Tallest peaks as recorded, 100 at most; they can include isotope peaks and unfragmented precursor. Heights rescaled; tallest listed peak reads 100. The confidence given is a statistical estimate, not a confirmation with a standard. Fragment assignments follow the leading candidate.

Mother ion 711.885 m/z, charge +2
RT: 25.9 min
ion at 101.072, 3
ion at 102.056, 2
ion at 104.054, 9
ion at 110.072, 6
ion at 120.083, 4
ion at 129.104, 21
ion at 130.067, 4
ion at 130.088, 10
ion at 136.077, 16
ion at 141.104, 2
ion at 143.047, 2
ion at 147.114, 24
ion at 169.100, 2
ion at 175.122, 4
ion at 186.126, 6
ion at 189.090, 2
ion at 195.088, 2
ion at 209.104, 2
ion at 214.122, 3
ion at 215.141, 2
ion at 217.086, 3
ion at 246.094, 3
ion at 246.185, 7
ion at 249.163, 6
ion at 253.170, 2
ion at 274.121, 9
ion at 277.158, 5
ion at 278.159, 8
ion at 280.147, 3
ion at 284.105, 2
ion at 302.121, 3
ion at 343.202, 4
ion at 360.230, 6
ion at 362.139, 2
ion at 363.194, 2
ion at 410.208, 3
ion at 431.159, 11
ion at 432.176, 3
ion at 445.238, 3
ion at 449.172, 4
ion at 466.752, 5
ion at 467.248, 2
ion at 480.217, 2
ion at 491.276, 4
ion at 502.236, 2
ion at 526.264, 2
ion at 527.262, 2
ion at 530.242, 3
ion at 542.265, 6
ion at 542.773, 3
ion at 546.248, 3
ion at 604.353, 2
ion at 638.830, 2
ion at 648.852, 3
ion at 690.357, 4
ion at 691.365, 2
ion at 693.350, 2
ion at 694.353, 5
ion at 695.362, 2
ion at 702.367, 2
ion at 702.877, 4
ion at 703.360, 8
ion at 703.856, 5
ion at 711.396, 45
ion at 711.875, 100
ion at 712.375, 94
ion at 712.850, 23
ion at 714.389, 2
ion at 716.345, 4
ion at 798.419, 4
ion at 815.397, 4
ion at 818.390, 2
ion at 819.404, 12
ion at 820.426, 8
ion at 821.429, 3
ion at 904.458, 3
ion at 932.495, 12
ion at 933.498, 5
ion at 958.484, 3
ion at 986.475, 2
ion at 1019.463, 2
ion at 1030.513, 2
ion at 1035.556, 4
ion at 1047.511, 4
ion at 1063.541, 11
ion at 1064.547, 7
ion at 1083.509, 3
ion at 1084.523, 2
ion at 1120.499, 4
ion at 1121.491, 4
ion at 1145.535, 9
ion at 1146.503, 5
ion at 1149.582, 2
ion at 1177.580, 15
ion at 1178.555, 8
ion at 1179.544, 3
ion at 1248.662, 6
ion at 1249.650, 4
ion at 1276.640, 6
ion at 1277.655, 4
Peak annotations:
- 147.114: y1 +K
- 246.185: y2 +V
- 360.230: y3 +N
- 491.276: y4 +M
- 604.353: y5 +L
- 690.357: b5
- 819.404: b6 +E
- 410.208: b6^2
- 932.495: b7 +L
- 466.752: b7^2
- 1063.541: b8 +M
- 1177.580: b9 +N
- 1276.640: b10 +V
- 638.830: b10^2
- 129.104: y1-H2O
- 130.088: y1-NH3
- 343.202: y3-NH3
- 253.170: b2-NH3
- 1149.582: a9
- 1248.662: a10
- 702.877: prec-H2O^2
- 703.360: prec-NH3^2
- 502.236: int(QELM)
- 101.072: Imm-Q
- 102.056: Imm-E
- 104.054: Imm-M
- 136.077: Imm-Y
- 691.365: b5 isotope
- 703.856: prec-NH3^2 isotope
- 933.498: b7 isotope
- 1064.547: b8 isotope
Best match: LREYQELMNVK
Certainty: 99%
Modified residues: none | Elemental formula: C62H103N17O19S | Monoisotopic mass: 1421.7337 Da | Bonds covered: 6 of 10 | Taxon: Homo sapiens | Precursor neutral mass: 1421.755 Da | Peptide ends: one end was not made by the enzyme

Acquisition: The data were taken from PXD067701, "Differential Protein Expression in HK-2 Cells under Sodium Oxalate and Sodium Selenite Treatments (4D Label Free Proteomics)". Species: Homo sapiens. Sample conditions: strain: HK-2; material: cells. The protein sample was treated with trypsin for digestion. Instrument: Q Exactive; fragmentation: HCD.